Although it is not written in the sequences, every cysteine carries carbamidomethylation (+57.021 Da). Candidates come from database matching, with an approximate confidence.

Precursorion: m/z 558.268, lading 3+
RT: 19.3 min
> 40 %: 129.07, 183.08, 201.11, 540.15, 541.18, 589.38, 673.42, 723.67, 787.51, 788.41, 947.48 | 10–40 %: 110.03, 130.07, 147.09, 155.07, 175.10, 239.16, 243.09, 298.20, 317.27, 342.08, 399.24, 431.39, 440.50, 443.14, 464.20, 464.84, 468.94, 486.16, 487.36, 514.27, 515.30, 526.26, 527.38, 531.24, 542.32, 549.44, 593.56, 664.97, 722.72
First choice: EVVCTHCPTGTAGKR (0.99)
Mods: only the fixed ones | Share of listed intensity explained: 38% | Bonds covered: 8 of 14 | Species: Mus musculus
What each peak is: {"imm. H": 110.03, "y1": 175.10, "a2": 201.11, "y4": 431.39, "y5-H2O": 514.27, "y14^3+ or y5-NH3": 515.30, "y6": 589.38, "y11^2+": 593.56, "y12^2+": 673.42, "y13^2+": 722.72, "y8": 787.51, "y8 isotope": 788.41, "y9": 947.48}

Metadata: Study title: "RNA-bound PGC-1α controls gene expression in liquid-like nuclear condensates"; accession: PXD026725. Organism(s): Mus musculus. Protein cleavage by trypsin. MS2 resolution: low (0.5 m/z tolerance).